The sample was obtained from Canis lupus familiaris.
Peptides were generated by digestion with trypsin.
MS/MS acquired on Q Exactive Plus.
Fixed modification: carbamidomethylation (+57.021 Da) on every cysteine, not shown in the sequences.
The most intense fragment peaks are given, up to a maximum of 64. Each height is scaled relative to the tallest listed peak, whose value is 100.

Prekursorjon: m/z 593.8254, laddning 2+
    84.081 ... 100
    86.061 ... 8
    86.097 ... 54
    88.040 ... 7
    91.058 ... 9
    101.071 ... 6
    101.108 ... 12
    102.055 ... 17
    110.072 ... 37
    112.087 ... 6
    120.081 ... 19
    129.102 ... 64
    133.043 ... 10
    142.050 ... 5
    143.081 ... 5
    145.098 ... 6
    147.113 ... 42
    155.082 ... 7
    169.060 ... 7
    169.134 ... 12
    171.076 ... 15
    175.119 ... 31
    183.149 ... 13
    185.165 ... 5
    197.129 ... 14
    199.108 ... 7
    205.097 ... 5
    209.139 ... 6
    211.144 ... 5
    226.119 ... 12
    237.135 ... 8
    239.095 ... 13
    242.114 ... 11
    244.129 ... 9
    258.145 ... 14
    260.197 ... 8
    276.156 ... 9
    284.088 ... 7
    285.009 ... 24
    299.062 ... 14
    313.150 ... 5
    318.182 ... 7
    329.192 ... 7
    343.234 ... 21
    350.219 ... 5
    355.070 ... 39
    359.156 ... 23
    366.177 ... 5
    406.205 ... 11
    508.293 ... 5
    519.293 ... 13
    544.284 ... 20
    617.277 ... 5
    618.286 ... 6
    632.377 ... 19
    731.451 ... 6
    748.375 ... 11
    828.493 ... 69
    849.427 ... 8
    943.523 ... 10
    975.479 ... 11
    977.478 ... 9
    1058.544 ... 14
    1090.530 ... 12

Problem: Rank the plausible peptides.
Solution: KDDPVLLSSGR (99%)

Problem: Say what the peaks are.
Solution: 84.081 -> imm. K-NH3 | 86.097 -> imm. L/I | 88.040 -> imm. D | 101.108 -> a1 | 112.087 -> imm. R-NH3 | 175.119 -> y1 | 226.119 -> b2-H2O | 244.129 -> b2 | 359.156 -> b3 | 406.205 -> y4 | 519.293 -> y5 | 632.377 -> y6 | 828.493 -> y8 | 943.523 -> y9 | 1058.544 -> y10

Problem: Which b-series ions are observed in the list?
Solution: b2 and b3.

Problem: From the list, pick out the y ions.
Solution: y1, y4, y5, y6, y8, y9 and y10.